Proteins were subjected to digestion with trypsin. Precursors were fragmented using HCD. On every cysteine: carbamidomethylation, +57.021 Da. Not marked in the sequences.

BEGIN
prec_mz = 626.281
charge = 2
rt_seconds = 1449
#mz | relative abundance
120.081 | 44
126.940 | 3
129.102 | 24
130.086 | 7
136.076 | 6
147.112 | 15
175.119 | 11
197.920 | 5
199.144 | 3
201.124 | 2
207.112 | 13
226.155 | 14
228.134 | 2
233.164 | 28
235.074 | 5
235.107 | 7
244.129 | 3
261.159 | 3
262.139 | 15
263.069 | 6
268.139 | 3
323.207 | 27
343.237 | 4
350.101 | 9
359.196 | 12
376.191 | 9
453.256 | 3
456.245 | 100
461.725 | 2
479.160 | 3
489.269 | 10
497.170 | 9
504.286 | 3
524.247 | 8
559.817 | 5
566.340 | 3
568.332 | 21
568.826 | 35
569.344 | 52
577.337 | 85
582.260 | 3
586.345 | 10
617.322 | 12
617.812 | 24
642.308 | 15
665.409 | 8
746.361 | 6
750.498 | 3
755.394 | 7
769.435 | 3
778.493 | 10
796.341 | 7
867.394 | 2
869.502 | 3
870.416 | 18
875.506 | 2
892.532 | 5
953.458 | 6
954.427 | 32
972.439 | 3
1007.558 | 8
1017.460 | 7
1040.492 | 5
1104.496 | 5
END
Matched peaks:
y2 +KD: 262.139
y3 +P: 359.196
y4 +P: 456.245
y6 +GE: 642.308
y7 +L: 755.394
y8 +D: 870.416
y9 +M[+15.9949]: 1017.460
y10 +S: 1104.496
b2 +FS: 235.107
b4 +M[+15.9949]D: 497.170
y2-H2O: 244.129
y9-CH4SO: 953.458
y10-CH4SO: 1040.492
b4-H2O: 479.160
a2: 207.112
internal PPK: 323.207
internal SM[+15.9949]D: 350.101
F immonium: 120.081
Possible peptides:
- FSM[+15.9949]DLGEPPKD	99%
Modifications: oxidation on M3
Formula: C54H82N12O20S
Calculated monoisotopic mass: 1250.5489 Da
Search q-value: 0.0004
From protein: Transmembrane emp24 domain-containing protein (AWC38_SpisGene15100, A0A2B4RPU3)
Protein's organism: Stylophora pistillata
Specificity: one end was not made by the enzyme